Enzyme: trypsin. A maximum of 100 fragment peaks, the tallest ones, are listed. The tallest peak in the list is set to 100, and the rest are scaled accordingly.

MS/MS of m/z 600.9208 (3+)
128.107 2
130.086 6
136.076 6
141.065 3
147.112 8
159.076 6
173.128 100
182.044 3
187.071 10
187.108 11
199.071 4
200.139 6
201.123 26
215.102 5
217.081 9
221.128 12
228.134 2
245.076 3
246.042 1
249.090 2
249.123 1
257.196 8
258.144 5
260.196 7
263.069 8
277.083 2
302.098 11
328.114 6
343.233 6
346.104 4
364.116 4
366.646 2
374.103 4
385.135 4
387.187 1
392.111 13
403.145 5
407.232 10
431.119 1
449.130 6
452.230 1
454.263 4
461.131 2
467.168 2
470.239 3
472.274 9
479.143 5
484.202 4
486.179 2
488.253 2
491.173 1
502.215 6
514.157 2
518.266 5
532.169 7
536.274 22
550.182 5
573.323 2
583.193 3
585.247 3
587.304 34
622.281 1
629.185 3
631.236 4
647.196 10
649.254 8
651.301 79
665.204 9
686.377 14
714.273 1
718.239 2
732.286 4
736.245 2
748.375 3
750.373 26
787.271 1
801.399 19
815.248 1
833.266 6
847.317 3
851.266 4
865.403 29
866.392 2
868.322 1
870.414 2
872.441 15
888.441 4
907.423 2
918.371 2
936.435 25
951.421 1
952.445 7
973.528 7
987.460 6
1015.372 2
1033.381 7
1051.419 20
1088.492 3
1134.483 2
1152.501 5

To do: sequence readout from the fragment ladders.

The 3+ precursor at m/z 600.9208 corresponds to a neutral mass of 1799.741 Da.

Starting from water plus a proton (19.018), the y series reads from the C-terminus:
y1 147.112: +128.094 = K
y2 260.196: +113.084 = L/I
y3 407.232: +147.036 = M(+15.99)
y4 536.274: +129.042 = E
y5 651.301: +115.027 = D
y6 750.373: +99.072 = V
y7 865.403: +115.030 = D
y8 936.435: +71.032 = A
y10 1152.501: +216.066 = possibly D + T, or E + S
Going from the last y ion to the whole peptide (MH+): 648.25 = a gap (residues unknown)

Starting from a proton (1.007), the b series reads from the N-terminus:
b2 201.123: +200.116 = possibly L/I + S, or T + V
b3 258.144: +57.021 = G
b4 387.187: +129.043 = E
b5 502.215: +115.028 = D
b6 649.254: +147.039 = M(+15.99)

Together the steps give [200.116 Da]GEDM[Oxidation][216.066 Da]ADVDEM[Oxidation]LK, with each open stretch written as its mass. Read L as L or I.

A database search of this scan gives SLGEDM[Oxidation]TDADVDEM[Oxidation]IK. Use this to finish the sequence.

The gap of 200.116 is SL, calculated 200.116.
The gap of 216.066 is TD, calculated 216.075.
Total: 1799.744 Da calculated, 1799.741 Da from the precursor.

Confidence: 99%
Peak annotations: 130.086 -> y1-NH3, 147.112 -> y1, 159.076 -> int. GE-CO, 173.128 -> a2, 187.071 -> int. GE, 187.108 -> int. DV-CO, 199.071 -> int. TD-H2O, 201.123 -> b2, 215.102 -> int. DV, 217.081 -> int. TD, 245.076 -> int. ED, 249.090 -> int. M[Oxidation]T, 258.144 -> b3, 260.196 -> y2, 263.069 -> int. DM[Oxidation], 277.083 -> int. EM[Oxidation], 302.098 -> int. GED, 343.233 -> y3-CH4SO, 346.104 -> int. DM[Oxidation]T-H2O, 364.116 -> int. DM[Oxidation]T, 374.103 -> int. EDM[Oxidation]-H2O, 387.187 -> b4, 392.111 -> int. EDM[Oxidation], 403.145 -> int. TDAD, 407.232 -> y3, 449.130 -> int. GEDM[Oxidation], 472.274 -> y4-CH4SO, 479.143 -> int. DM[Oxidation]TD, 484.202 -> b5-H2O, 502.215 -> b5, 518.266 -> y4-H2O, 536.274 -> y4, 585.247 -> b6-CH4SO, 587.304 -> y5-CH4SO, 631.236 -> b6-H2O, 649.254 -> b6, 651.301 -> y5, 732.286 -> b7-H2O, 750.373 -> y6, 801.399 -> y7-CH4SO, 847.317 -> b8-H2O, 865.403 -> y7, 936.435 -> y8, 987.460 -> y9-CH4SO, 1033.381 -> b10-H2O, 1152.501 -> y10